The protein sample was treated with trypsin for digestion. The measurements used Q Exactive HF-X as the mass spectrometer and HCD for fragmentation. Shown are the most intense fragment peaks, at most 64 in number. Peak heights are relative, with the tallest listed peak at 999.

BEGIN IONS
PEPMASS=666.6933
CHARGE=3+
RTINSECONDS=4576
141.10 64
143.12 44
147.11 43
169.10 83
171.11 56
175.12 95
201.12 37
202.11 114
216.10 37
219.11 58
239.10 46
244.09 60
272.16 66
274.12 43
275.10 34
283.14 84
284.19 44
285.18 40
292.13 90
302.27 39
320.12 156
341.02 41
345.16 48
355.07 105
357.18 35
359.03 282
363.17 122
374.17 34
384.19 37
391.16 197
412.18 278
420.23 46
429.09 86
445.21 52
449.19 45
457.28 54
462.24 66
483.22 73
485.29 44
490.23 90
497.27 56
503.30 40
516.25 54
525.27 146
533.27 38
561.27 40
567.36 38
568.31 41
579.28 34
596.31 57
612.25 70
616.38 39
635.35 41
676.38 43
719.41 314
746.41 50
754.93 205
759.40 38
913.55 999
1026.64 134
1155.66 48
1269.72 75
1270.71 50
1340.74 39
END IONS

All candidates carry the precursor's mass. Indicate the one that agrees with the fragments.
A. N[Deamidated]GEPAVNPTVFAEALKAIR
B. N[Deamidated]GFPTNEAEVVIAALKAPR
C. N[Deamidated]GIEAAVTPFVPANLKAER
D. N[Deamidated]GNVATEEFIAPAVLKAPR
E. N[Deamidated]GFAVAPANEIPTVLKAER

E, sequence N[Deamidated]GFAVAPANEIPTVLKAER. b and y ions with a match: 1 for A, 2 for B, 3 for C, 1 for D and 15 for E.

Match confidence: 95%
Peak assignments:
ion	m/z
y1	175.12
y4	503.30
y5	616.38
y8	913.55
y8^2	457.28
y9	1026.64
y10	1155.66
y11	1269.72
y12	1340.74
y13^2	719.41
y14^2	754.93
b3	320.12
b4	391.16
b5	490.23
b6	561.27
y4-H2O	485.29
y14-NH3^2	746.41
a3	292.13
a4	363.17
a6	533.27
int AP-CO	141.10
int AV-CO	143.12
int AP	169.10
int AV	171.11
int TV	201.12
int NE-CO	216.10
int FA	219.11
int NE	244.09
int PAN	283.14
int NEI	357.18
int PANE	412.18
int PANEI	525.27